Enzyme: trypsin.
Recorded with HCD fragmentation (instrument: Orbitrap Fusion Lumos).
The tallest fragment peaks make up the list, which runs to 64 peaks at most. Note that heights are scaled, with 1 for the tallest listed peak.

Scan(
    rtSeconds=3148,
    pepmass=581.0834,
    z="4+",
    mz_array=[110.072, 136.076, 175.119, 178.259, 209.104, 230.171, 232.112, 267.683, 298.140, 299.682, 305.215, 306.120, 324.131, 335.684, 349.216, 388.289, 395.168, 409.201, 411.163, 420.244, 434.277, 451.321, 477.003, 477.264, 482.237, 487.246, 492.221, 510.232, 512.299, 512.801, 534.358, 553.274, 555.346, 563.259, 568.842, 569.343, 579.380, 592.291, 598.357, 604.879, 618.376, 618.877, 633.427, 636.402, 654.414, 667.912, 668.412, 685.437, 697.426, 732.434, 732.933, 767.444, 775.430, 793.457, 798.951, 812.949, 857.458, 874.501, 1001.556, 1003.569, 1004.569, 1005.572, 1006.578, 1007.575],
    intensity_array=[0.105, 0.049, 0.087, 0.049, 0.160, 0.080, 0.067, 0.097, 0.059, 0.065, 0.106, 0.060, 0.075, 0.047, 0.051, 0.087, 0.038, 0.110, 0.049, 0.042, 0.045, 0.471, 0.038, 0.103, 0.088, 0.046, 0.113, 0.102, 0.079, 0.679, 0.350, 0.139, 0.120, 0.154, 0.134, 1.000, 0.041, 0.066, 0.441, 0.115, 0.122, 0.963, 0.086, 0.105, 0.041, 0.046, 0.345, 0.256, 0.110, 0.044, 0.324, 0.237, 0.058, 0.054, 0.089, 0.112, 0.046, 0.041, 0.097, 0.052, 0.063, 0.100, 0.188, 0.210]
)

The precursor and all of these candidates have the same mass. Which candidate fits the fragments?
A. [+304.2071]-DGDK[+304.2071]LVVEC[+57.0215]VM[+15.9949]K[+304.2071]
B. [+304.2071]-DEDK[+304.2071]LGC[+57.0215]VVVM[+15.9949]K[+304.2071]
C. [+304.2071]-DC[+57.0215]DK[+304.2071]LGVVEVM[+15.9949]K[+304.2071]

A = [+304.2071]-DGDK[+304.2071]LVVEC[+57.0215]VM[+15.9949]K[+304.2071]. Matched fragment ions of the b and y series: 15 for A, 7 for B and 8 for C.

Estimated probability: 0.99
Assigned peaks: 569.343 b5++, 618.877 b6++, 512.801 b4++, 451.321 y1, 598.357 y2, 534.358 y2-CH4SO, 668.412 b7++, 732.933 b8++, 1007.575 b4-NH3, 1006.578 b4-H2O, 812.949 b9++, 697.426 y3, 305.215 intact tag, 477.264 b2, 267.683 y2-CH4SO++, 633.427 y3-CH4SO, 592.291 b3, 299.682 y2++, 793.457 y4-CH4SO, 349.216 y3++, 857.458 y4, 420.244 b1